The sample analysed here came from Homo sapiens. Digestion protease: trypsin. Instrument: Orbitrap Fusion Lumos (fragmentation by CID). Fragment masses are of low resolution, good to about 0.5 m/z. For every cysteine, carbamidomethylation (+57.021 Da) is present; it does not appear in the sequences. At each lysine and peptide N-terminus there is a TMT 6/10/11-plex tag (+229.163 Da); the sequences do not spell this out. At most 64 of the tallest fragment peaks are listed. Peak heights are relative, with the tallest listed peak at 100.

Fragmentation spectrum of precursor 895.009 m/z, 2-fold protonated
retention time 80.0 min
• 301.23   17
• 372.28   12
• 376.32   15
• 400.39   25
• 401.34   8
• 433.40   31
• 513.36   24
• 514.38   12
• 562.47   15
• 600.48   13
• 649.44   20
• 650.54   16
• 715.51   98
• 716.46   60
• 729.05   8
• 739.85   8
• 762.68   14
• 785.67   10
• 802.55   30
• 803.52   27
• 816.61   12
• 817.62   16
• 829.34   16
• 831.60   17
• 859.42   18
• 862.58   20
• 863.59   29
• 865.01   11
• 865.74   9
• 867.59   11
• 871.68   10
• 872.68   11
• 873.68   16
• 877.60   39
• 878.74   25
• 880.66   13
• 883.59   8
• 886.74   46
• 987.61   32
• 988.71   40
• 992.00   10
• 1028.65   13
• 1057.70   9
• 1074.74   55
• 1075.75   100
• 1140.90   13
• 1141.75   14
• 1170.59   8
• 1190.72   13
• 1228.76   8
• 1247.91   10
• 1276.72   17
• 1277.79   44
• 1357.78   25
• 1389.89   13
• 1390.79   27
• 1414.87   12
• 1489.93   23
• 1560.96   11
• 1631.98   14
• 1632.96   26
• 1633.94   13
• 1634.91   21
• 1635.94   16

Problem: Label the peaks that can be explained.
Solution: 301.23 b1, 372.28 a2, 376.32 y1, 400.39 b2, 401.34 b2 isotope, 433.40 y2, 513.36 b3, 562.47 y3, 600.48 b4, 649.44 y4, 715.51 b5, 762.68 y5, 802.55 b6, 987.61 y7, 1057.70 y8-NH3, 1074.74 y8, 1276.72 y10, 1389.89 y11

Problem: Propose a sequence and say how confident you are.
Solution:
#1 AVLSDSPQLSEGK (0.99)